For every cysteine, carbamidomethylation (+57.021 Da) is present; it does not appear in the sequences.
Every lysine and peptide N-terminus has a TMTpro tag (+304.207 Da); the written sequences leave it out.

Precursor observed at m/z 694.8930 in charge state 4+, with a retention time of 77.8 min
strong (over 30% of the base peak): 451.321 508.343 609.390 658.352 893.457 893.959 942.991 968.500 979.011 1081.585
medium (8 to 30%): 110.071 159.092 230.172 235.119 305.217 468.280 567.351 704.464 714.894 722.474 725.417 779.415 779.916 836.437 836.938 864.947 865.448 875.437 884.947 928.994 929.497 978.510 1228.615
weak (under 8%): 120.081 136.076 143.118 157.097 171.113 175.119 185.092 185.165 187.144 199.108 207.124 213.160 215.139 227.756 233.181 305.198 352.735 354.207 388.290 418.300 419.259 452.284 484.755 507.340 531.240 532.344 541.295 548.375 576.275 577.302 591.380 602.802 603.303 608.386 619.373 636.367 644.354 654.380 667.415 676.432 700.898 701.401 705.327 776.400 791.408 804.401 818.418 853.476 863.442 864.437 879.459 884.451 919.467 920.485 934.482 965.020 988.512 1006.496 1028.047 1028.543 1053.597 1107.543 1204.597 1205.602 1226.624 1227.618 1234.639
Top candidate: YVSAQDLPHIENGGVAVLTGK
Assignment confidence: very strong, 99%
Also possible: none found
PTMs: only the fixed ones | Molecular formula: C112[13C]14H204N28[15N]4O37 | Bond coverage: 19 of 20 | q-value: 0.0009 | Organism: Homo sapiens | Residues the ladder does not order: P8-H9
Ions assigned: {"110.071": "immonium H", "136.076": "immonium Y", "143.118": "int. VA-CO", "157.097": "int. GV", "171.113": "int. VA", "185.165": "int. VL-CO", "187.144": "int. LT-CO", "207.124": "int. PH-CO", "213.160": "int. VL", "215.139": "int. LT", "235.119": "int. PH", "305.198": "y3++", "305.217": "tag ion", "352.735": "y4-H2O++", "451.321": "y1+", "468.280": "b1+", "508.343": "y2+", "567.351": "b2+", "591.380": "y3-H2O+", "609.390": "y3+", "636.367": "b3-H2O+", "654.380": "b3+", "658.352": "b9++", "704.464": "y4-H2O+", "714.894": "b10++", "722.474": "y4+", "725.417": "b4+", "779.415": "b11++", "779.916": "b11++ isotope", "836.437": "b12++", "836.938": "b12++ isotope", "853.476": "b5+", "864.947": "b13++", "865.448": "b13++ isotope", "884.451": "b14-H2O++", "884.947": "b14-NH3++", "893.457": "b14++", "893.959": "b14++ isotope", "934.482": "b15-NH3++", "942.991": "b15++", "968.500": "b6+", "978.510": "b16++", "979.011": "b16++ isotope", "1028.047": "b17++", "1028.543": "b17++ isotope", "1053.597": "a7+", "1081.585": "b7+"}

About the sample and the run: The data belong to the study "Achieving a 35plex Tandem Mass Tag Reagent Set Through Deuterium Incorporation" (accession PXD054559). The sample analysed here came from Homo sapiens. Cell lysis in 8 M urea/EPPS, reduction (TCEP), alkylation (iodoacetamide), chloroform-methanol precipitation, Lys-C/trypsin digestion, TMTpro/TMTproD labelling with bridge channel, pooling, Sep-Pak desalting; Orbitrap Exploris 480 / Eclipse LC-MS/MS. Recorded for this sample: material: cells. Enzyme used for proteolysis: trypsin. Note that fragmentation was by HCD.